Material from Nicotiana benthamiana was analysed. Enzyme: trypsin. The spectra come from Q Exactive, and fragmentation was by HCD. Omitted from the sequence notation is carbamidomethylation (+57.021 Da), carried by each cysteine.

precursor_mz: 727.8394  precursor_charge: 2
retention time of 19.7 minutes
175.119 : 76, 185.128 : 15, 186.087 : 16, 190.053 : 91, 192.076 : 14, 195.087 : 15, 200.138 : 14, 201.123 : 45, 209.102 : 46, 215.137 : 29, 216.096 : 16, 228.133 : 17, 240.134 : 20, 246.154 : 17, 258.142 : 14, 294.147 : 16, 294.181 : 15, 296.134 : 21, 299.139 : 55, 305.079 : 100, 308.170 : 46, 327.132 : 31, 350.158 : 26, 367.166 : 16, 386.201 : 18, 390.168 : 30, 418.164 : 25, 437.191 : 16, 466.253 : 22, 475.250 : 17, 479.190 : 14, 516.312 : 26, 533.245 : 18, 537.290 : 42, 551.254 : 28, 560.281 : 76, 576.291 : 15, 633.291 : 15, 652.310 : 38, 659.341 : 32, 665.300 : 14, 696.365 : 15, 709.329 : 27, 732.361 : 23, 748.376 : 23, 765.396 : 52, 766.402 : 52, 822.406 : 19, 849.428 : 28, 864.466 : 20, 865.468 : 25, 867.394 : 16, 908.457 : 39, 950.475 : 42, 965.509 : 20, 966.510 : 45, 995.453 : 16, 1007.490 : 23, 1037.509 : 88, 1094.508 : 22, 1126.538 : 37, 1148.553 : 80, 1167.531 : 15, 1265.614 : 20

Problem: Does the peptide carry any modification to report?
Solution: Yes. What should be reported: acetylation on the N-terminus and oxidation on M1.

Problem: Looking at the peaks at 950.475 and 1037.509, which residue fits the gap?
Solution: Taking the difference yields 87.034, in agreement with serine (S), residue mass 87.032.

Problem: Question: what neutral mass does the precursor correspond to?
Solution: Multiplying (m/z − 1.00728) by 2 gives a neutral mass of 1453.664 Da.

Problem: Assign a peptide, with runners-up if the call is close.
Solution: [Acetyl]-M[Oxidation]DISTTTATAEQK
Estimated probability: 99%
Other possibilities: none

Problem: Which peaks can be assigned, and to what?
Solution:
- y4+, 475.250
- y5+, 576.291
- y7+, 748.376
- y8+, 849.428
- y9+, 950.475
- y10+, 1037.509
- y12+, 1265.614
- b1+, 190.053
- b2+, 305.079
- b3+, 418.164
- y2-NH3+, 258.142
- y3-H2O+, 386.201
- a3+, 390.168

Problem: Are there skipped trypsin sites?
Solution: Missed sites: 0.

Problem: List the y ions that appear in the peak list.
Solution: y4, y5, y7, y8, y9, y10 and y12.